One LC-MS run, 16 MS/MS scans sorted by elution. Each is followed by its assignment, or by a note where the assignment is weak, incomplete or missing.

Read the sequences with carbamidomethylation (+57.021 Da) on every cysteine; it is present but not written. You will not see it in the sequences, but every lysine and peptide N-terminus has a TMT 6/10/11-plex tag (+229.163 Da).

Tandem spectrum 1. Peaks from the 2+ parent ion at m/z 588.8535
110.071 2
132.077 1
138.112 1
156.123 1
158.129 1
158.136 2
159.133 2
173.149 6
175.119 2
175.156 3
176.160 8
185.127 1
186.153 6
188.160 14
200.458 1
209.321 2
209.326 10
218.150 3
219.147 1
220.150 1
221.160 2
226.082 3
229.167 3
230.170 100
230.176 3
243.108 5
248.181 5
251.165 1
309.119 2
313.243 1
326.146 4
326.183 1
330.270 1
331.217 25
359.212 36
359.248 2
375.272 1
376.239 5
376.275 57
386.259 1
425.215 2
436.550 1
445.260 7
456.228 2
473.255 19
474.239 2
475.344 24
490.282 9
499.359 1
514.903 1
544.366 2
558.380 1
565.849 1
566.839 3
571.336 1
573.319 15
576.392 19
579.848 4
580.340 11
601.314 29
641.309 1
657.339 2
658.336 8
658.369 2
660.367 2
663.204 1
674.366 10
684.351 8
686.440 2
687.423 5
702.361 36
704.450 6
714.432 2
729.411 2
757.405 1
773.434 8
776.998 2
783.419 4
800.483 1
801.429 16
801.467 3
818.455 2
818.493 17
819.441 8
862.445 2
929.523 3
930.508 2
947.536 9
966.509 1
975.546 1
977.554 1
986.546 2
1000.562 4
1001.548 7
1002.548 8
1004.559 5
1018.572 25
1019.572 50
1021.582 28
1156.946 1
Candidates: no peptide assigned
Measured neutral mass: 1175.692 Da

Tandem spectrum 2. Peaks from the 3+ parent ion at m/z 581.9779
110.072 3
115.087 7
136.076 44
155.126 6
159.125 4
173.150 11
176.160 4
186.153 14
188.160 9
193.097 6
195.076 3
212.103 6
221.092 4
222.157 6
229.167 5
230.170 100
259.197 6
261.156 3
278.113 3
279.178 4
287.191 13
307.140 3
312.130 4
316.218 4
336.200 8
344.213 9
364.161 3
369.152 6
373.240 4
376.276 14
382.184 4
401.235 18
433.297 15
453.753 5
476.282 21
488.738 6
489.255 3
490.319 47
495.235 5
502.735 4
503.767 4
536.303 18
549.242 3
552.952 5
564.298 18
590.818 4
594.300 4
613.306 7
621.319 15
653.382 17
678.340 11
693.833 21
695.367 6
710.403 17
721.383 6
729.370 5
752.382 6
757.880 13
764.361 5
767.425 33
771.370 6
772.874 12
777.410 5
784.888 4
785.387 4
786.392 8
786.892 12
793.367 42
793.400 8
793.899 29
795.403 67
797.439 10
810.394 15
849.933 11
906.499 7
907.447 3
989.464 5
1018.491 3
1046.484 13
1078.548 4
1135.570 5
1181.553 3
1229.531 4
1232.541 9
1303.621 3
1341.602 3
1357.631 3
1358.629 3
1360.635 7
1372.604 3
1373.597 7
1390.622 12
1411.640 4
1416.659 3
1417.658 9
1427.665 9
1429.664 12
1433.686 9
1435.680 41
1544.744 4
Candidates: unidentified
Measured neutral mass: 1742.912 Da

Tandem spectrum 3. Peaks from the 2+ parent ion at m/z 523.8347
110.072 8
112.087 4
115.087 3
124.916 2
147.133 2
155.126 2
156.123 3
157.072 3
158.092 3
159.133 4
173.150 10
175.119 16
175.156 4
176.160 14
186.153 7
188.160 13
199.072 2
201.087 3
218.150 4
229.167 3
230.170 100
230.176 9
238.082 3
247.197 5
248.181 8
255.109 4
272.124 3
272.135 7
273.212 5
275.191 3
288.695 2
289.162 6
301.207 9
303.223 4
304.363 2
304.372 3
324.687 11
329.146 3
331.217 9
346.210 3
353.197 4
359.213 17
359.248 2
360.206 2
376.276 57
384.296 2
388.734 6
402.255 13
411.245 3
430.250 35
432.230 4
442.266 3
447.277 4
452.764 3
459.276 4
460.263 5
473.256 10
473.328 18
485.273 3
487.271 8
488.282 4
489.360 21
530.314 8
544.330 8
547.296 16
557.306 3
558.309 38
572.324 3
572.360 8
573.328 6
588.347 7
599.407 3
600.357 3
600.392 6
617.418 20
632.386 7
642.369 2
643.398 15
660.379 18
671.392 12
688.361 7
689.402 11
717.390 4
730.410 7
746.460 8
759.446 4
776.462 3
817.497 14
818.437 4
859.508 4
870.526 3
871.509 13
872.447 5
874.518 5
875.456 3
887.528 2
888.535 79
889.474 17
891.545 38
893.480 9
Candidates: no confident match
Measured neutral mass: 1045.655 Da

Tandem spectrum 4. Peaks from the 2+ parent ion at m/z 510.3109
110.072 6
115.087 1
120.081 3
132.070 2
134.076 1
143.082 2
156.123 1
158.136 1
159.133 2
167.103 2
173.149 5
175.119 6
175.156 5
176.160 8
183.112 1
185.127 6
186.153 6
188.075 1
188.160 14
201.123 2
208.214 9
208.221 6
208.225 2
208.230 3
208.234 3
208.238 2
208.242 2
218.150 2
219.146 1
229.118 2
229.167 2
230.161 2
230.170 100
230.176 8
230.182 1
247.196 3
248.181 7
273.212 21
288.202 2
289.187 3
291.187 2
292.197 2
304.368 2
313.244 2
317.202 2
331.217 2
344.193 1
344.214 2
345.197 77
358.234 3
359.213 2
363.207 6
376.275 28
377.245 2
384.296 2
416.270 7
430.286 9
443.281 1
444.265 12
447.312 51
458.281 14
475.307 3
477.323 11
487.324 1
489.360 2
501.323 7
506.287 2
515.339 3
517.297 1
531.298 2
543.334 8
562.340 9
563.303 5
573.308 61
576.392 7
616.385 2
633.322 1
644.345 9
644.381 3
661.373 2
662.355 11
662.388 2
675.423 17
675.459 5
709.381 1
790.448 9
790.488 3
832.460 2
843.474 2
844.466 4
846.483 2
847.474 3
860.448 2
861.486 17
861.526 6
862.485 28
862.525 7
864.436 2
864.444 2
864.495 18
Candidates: no peptide assigned
Measured neutral mass: 1018.607 Da

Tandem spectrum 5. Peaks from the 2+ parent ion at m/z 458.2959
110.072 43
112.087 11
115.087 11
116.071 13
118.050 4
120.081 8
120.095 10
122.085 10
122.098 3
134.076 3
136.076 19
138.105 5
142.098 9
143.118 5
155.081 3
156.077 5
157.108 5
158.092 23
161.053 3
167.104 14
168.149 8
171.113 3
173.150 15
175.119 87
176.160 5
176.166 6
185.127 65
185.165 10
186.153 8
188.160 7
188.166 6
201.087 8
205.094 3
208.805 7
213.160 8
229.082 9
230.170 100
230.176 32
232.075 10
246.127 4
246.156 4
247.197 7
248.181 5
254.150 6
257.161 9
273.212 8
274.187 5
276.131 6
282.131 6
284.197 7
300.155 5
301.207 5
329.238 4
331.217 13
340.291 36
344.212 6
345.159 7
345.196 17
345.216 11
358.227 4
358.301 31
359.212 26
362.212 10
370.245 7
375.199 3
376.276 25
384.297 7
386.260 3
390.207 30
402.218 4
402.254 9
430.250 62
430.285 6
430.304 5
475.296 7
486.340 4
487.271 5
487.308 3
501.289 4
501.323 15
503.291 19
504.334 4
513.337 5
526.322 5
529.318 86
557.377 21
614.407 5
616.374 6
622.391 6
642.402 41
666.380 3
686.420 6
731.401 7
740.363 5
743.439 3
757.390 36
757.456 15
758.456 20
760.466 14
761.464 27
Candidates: not identified
Measured neutral mass: 914.577 Da

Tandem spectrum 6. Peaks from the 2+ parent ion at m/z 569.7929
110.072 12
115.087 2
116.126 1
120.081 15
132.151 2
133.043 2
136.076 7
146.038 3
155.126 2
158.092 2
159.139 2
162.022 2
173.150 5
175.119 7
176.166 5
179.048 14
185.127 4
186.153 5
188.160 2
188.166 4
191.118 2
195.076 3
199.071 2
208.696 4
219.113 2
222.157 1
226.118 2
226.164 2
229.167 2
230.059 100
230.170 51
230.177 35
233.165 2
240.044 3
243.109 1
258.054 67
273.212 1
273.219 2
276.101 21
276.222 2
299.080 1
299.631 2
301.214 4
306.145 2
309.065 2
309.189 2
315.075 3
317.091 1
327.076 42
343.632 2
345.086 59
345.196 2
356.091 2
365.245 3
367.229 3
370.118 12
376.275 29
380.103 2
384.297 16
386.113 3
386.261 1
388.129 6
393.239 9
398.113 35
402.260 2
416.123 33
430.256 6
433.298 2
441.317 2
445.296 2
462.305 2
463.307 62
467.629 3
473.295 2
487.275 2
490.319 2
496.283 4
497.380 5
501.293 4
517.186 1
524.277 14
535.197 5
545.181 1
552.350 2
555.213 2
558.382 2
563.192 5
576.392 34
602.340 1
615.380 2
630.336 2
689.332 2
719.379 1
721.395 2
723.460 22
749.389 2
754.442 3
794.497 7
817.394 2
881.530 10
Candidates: unidentified
Measured neutral mass: 1137.571 Da

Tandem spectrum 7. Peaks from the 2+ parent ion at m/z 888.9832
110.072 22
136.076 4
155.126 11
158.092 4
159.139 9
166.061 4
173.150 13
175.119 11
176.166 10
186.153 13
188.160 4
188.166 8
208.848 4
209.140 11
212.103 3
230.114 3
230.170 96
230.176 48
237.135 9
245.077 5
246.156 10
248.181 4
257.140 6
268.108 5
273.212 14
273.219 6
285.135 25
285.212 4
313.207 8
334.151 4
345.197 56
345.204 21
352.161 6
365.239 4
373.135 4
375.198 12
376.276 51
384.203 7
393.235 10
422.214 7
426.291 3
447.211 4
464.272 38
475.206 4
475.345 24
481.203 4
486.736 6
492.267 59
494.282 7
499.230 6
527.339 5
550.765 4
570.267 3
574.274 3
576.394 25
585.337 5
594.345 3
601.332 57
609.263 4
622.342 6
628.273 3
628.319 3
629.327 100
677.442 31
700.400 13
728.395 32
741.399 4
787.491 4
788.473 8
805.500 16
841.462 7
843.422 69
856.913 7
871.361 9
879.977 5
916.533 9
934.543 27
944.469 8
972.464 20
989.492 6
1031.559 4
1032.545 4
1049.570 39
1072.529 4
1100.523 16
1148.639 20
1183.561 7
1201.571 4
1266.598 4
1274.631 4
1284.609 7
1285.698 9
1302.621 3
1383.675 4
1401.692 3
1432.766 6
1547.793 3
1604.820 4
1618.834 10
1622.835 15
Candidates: {"DFHVDEQTTVK": "99%"}
Chemical formula: C73[13C]8H127N17[15N]2O25
Mass error: +3.3 ppm
Share of listed intensity explained: 73%
Measured neutral mass: 1775.952 Da
Fragment matches:
- H immonium, 110.072
- internal-HV-CO, 209.140
- internal-QT-H2O, 212.103
- internal-QT, 230.114
- tag ion, 230.170
- internal-HV, 237.135
- internal-DE, 245.077
- internal-FH-CO, 257.140
- internal-FH, 285.135
- b1+, 345.197
- internal-HVD, 352.161
- internal-DEQ, 373.135
- y1+, 376.276
- internal-FHV, 384.203
- b5++, 422.214
- a2+, 464.272
- y2+, 475.345
- internal-HVDE, 481.203
- b6++, 486.736
- b2+, 492.267
- internal-FHVD, 499.230
- b7++, 550.765
- y3+, 576.394
- a3+, 601.332
- b3+, 629.327
- y4+, 677.442
- a4+, 700.400
- b4+, 728.395
- y5-H2O+, 787.491
- y5-NH3+, 788.473
- y5+, 805.500
- b5+, 843.422
- p-H2O++, 879.977
- y6-H2O+, 916.533
- y6+, 934.543
- a6+, 944.469
- b6+, 972.464
- y7-H2O+, 1031.559
- y7-NH3+, 1032.545
- y7+, 1049.570
- a7+, 1072.529
- b7+, 1100.523
- y8+, 1148.639
- b8-H2O+, 1183.561
- b8+, 1201.571
- a9+, 1274.631
- b9-H2O+, 1284.609
- y9+, 1285.698
- b9+, 1302.621
- b10-H2O+, 1383.675
- b10+, 1401.692
- y10+, 1432.766

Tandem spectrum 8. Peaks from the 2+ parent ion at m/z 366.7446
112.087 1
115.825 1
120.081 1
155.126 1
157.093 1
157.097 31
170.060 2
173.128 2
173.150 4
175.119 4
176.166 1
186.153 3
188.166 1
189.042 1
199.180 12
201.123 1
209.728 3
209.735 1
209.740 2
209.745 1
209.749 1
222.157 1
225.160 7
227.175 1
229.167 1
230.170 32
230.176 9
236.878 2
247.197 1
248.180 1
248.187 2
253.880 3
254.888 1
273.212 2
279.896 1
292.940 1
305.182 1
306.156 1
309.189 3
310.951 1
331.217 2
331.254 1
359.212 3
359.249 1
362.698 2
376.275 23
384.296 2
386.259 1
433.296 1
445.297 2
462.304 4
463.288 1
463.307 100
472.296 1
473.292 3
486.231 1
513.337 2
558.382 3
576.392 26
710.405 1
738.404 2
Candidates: unassigned
Measured neutral mass: 731.475 Da

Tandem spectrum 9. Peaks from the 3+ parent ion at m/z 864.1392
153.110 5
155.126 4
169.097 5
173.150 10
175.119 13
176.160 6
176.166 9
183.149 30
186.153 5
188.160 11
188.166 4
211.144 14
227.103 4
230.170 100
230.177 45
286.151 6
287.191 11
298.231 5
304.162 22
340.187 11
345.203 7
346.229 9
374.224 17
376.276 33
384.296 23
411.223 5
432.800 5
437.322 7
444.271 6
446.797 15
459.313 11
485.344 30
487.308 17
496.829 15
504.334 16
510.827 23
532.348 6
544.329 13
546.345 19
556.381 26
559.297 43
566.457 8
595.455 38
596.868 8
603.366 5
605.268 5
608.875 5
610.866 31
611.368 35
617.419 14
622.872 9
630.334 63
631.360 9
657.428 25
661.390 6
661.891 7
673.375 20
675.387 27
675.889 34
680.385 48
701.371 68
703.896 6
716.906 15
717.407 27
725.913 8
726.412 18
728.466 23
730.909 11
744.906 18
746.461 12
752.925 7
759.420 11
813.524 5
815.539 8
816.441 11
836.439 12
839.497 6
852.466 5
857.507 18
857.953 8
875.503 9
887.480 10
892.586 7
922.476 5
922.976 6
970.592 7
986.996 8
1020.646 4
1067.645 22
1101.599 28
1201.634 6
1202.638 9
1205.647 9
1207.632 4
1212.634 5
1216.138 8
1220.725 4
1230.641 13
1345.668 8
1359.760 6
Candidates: no peptide assigned
Measured neutral mass: 2589.396 Da

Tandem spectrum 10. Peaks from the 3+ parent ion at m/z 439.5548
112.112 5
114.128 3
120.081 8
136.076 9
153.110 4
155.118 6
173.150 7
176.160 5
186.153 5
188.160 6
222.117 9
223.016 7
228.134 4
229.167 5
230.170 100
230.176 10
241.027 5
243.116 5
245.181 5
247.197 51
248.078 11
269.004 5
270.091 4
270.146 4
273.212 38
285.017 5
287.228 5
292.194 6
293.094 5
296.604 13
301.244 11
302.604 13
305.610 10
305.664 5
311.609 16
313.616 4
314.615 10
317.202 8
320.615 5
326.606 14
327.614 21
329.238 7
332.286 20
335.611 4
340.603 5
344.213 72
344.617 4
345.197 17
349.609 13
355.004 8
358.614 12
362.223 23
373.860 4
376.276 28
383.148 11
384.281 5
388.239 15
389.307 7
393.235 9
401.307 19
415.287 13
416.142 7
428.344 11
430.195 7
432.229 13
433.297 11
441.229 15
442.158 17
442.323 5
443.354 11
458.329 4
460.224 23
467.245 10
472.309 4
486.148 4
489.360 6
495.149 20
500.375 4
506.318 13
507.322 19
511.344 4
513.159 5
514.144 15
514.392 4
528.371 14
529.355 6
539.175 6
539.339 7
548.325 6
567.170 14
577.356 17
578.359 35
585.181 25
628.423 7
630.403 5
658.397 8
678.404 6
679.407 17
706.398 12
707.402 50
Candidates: no confident match
Measured neutral mass: 1315.643 Da

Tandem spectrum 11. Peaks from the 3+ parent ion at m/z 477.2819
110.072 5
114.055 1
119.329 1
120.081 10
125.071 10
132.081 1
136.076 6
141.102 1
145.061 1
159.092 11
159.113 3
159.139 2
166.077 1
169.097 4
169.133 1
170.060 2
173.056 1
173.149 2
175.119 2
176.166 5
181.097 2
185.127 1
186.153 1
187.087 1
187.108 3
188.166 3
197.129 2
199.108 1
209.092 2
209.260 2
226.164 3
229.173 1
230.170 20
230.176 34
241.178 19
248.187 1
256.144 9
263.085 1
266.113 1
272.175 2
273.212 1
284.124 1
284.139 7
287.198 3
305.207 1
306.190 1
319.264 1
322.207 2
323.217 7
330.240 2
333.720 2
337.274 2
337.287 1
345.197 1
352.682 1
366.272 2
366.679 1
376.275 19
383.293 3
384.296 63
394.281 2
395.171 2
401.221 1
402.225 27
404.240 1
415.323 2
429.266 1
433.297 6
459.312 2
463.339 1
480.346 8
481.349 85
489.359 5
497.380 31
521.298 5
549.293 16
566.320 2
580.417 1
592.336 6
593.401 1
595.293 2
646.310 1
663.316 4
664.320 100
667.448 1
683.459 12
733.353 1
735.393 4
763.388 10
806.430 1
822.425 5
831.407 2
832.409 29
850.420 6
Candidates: unknown
Measured neutral mass: 1428.824 Da

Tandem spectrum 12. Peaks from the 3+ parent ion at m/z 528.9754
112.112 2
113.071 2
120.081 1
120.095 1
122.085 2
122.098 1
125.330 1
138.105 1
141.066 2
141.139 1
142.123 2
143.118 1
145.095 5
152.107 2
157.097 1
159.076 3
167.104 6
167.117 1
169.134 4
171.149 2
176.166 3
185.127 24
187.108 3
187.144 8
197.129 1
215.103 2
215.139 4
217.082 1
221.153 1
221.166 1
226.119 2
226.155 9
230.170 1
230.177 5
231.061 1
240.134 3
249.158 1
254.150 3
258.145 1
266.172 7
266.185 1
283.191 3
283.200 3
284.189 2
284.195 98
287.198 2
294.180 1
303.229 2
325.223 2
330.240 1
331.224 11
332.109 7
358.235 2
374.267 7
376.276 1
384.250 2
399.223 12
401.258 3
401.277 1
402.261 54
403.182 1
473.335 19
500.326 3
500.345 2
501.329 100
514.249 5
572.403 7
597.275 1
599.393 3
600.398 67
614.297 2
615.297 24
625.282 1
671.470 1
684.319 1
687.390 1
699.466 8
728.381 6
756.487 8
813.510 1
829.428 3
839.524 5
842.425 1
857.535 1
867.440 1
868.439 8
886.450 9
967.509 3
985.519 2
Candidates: no reliable match
Measured neutral mass: 1583.904 Da

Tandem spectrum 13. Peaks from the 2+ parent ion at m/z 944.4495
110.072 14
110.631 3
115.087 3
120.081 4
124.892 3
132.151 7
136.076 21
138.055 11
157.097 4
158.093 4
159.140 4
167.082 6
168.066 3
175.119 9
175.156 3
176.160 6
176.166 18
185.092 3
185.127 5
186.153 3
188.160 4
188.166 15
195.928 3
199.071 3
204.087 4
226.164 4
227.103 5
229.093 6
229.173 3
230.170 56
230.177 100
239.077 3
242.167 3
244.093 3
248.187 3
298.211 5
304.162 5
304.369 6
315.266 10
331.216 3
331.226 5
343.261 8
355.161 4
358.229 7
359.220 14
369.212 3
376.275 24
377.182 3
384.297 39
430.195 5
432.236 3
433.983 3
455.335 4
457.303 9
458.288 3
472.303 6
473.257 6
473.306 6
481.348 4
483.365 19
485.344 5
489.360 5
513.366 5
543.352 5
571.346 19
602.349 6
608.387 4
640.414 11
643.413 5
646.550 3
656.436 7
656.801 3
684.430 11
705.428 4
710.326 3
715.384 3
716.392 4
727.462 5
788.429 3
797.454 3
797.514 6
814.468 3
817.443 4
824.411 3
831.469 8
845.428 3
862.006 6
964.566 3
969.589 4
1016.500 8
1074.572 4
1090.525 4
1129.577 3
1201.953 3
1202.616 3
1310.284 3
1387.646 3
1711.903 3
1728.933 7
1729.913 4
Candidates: no confident match
Measured neutral mass: 1886.884 Da

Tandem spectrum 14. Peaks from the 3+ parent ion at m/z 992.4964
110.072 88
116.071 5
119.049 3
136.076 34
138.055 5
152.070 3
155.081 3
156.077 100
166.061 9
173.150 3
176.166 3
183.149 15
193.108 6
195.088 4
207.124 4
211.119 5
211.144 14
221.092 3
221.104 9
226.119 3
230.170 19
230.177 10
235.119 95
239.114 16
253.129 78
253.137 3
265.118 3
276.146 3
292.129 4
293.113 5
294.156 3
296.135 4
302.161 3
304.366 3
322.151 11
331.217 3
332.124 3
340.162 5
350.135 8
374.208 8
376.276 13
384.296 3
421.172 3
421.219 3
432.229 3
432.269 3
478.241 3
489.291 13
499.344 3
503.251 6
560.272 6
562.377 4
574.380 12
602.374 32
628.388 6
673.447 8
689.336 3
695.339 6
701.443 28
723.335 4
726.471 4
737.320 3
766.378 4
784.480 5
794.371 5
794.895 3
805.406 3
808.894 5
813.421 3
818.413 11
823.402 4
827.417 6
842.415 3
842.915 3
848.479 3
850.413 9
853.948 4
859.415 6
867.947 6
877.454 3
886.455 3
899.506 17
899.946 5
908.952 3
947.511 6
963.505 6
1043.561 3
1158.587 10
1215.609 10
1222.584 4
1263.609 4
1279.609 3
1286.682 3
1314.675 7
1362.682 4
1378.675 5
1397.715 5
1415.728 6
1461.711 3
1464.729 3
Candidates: no reliable match
Measured neutral mass: 2974.467 Da

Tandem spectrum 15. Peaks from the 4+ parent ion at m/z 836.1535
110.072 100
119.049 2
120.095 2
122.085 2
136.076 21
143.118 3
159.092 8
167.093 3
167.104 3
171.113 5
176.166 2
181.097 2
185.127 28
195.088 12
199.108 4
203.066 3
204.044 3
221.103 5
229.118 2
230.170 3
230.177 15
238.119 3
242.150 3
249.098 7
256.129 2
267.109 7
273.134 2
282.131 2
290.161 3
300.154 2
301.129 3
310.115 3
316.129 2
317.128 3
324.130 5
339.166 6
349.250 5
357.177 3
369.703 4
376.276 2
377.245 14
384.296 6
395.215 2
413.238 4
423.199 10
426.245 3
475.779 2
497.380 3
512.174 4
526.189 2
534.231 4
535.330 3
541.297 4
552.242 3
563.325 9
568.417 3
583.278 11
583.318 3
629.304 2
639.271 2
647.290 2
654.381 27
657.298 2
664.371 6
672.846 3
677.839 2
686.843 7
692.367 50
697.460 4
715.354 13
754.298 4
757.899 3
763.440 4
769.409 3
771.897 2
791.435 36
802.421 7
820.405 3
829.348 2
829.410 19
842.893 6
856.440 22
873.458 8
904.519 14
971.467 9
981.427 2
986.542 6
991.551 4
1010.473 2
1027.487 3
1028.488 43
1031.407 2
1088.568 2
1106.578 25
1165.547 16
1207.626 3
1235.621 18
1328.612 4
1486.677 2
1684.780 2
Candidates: {"FWEVISDEHAIDSAGTYHGDSHLQLER": "75%", "none of these": "25%"}
Measured neutral mass: 3340.585 Da
Fragment matches:
- H immonium, 110.072
- Y immonium, 136.076
- W immonium, 159.092
- internal-HG-CO, 167.093
- internal-HG, 195.088
- internal-SD, 203.066
- internal-EV, 229.118
- tag ion, 230.170
- internal-LQ, 242.150
- internal-EH-H2O, 249.098
- internal-EH, 267.109
- internal-YH-CO, 273.134
- internal-YH, 301.129
- internal-HGD, 310.115
- internal-WE, 316.129
- a1+, 349.250
- b1+, 377.245
- a2+, 535.330
- b2+, 563.325
- a3+, 664.371
- y11++, 677.839
- b9++, 686.843
- b3+, 692.367
- a4+, 763.440
- b4+, 791.435
- b5+, 904.519
- b6+, 991.551
- b7-H2O+, 1088.568
- b7+, 1106.578
- a8+, 1207.626
- b8+, 1235.621

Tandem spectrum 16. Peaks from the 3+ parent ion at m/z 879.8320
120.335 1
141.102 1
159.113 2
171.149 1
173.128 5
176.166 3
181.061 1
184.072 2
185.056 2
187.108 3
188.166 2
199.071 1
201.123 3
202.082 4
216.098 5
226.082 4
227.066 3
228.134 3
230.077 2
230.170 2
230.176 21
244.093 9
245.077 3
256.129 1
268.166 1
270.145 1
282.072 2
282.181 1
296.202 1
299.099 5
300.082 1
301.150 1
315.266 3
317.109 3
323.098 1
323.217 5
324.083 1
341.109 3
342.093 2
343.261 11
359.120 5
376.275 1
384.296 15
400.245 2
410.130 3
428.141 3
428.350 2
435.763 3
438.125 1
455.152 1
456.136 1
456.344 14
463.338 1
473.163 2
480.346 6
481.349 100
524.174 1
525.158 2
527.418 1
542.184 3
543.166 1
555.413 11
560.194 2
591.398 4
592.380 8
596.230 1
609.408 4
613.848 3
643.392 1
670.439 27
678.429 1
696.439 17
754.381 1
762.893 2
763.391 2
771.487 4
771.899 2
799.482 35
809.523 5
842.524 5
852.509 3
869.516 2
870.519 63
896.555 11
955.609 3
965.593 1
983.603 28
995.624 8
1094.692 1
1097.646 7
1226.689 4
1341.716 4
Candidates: none found
Measured neutral mass: 2636.474 Da

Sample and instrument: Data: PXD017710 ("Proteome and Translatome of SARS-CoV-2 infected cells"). Sample species: Homo sapiens. The sample: run type: fraction series; material: cells; fraction: 3. Proteolysis: trypsin. MS2 spectra: HCD, acquired on Q Exactive HF.